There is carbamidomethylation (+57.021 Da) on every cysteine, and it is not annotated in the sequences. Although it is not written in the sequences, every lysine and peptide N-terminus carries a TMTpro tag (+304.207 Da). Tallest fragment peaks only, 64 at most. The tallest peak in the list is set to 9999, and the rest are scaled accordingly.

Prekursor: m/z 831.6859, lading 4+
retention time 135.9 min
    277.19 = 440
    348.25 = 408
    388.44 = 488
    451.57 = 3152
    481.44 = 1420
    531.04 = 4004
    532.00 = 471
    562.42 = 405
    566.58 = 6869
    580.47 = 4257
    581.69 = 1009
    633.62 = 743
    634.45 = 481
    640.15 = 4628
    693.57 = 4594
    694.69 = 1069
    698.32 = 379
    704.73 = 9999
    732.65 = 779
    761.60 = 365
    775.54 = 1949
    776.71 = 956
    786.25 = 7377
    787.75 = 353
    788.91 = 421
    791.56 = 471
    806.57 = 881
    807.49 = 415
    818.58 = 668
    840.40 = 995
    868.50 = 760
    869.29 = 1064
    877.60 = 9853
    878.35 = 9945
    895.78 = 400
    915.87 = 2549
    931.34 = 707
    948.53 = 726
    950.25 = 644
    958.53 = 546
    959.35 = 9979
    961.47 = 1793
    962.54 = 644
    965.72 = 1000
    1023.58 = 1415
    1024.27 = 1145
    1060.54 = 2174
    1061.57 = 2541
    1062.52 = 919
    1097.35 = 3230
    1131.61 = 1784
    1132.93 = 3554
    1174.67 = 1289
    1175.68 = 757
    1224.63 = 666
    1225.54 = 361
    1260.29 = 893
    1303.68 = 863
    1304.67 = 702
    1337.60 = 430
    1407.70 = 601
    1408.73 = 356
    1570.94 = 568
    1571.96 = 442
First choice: VENGAWVAFEYPDFQGQQFILEK
Match confidence: 0.99
Molecular formula: C144[13C]14H229N31[15N]4O43
Calculated monoisotopic mass: 3322.7160 Da
Precursor error: -0.4 ppm
Protein: Beta-crystallin A2 (Cryba2, Q9JJV1)
Residues: 50-72
Measured neutral mass: 3322.714 Da
Order not fixed by the main ion series: V1-A5, P12-F14, Q15-F19
What each peak is:
    277.19 = 440 (none)
    348.25 = 408 (none)
    388.44 = 488 (none)
    451.57 = 3152 (y1)
    481.44 = 1420 (b6^2)
    531.04 = 4004 (b7^2)
    532.00 = 471 (none)
    562.42 = 405 (y2-H2O)
    566.58 = 6869 (b8^2)
    580.47 = 4257 (y2)
    581.69 = 1009 (none)
    633.62 = 743 (none)
    634.45 = 481 (none)
    640.15 = 4628 (b9^2)
    693.57 = 4594 (y3)
    694.69 = 1069 (y3 iso1)
    698.32 = 379 (none)
    704.73 = 9999 (b4 or b10^2)
    732.65 = 779 (none)
    761.60 = 365 (none)
    775.54 = 1949 (b5)
    776.71 = 956 (b5 iso1)
    786.25 = 7377 (b11^2)
    787.75 = 353 (none)
    788.91 = 421 (none)
    791.56 = 471 (none)
    806.57 = 881 (y4)
    807.49 = 415 (y4 iso1)
    818.58 = 668 (none)
    840.40 = 995 (none)
    868.50 = 760 (none)
    869.29 = 1064 (none)
    877.60 = 9853 (y12^2)
    878.35 = 9945 (none)
    895.78 = 400 (none)
    915.87 = 2549 (none)
    931.34 = 707 (none)
    948.53 = 726 (none)
    950.25 = 644 (y13-H2O^2)
    958.53 = 546 (none)
    959.35 = 9979 (y13^2)
    961.47 = 1793 (b6)
    962.54 = 644 (b6 iso1)
    965.72 = 1000 (b14^2)
    1023.58 = 1415 (y14^2)
    1024.27 = 1145 (none)
    1060.54 = 2174 (b7)
    1061.57 = 2541 (none)
    1062.52 = 919 (none)
    1097.35 = 3230 (y15^2)
    1131.61 = 1784 (b8)
    1132.93 = 3554 (y16^2)
    1174.67 = 1289 (none)
    1175.68 = 757 (none)
    1224.63 = 666 (none)
    1225.54 = 361 (none)
    1260.29 = 893 (none)
    1303.68 = 863 (none)
    1304.67 = 702 (none)
    1337.60 = 430 (none)
    1407.70 = 601 (b10)
    1408.73 = 356 (b10 iso1)
    1570.94 = 568 (b11)
    1571.96 = 442 (b11 iso1)

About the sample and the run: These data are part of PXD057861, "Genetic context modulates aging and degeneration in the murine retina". Derived from Mus musculus. The sample: material: retina; mixed conditions: nine mouse strains at 4, 12 and 18 months, both sexes, plus pooled carrier channel. For digestion, trypsin was used. Precursors were fragmented using CID; instrument: Orbitrap Eclipse. MS2 resolution: low (0.5 m/z tolerance).